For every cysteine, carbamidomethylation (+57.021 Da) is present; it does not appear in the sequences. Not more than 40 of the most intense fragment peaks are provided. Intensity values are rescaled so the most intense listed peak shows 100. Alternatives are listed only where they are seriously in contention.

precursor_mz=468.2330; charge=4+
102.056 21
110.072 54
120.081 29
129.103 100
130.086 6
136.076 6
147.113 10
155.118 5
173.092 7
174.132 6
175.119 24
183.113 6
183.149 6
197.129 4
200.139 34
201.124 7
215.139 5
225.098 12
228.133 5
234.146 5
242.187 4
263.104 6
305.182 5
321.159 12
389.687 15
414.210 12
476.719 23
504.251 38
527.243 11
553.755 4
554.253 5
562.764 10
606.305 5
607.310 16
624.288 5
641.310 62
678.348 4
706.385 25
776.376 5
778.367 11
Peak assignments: 641.310 (y5), 110.072 (imm. H), 504.251 (y4), 120.081 (imm. F), 175.119 (y1), 476.719 (y8^2), 102.056 (imm. E), 389.687 (y6^2), 321.159 (y5^2), 225.098 (int(SH)), 778.367 (y6), 527.243 (y9^2), 562.764 (y10^2), 173.092 (int(AT)), 263.104 (int(FD)), 624.288 (y5-17), 606.305 (b11-18^2), 554.253 (y10-17^2), 553.755 (y10-18^2), 242.187 (b2)
Candidates:
1. LKFDLEATSSHHSNQR (confidence 99%)
Explained intensity: 57%; Bonds covered: 8 of 15; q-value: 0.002; From protein: Endoplasmic reticulum vesicle protein 25 (erv-1, Q9HEK4); Position in protein: 21-36; Taxon: Neurospora crassa; Precursor neutral mass: 1868.903 Da; Order not fixed by the main ion series: L1-K2, F3-E6, S13-Q15

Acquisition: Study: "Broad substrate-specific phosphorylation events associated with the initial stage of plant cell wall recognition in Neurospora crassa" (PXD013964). Sampled organism(s): Neurospora crassa. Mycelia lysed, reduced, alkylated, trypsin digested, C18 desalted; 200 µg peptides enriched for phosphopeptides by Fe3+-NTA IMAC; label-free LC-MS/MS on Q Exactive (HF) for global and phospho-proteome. Experimental condition: strain: FGSC 2489; genotype: wild type; medium: Vogel's salts, pre-grown on 2% sucrose; treatment: D-galacturonic acid + L-rhamnose; dose: 1 mM each; time: 2 minute. The proteins had been digested by trypsin.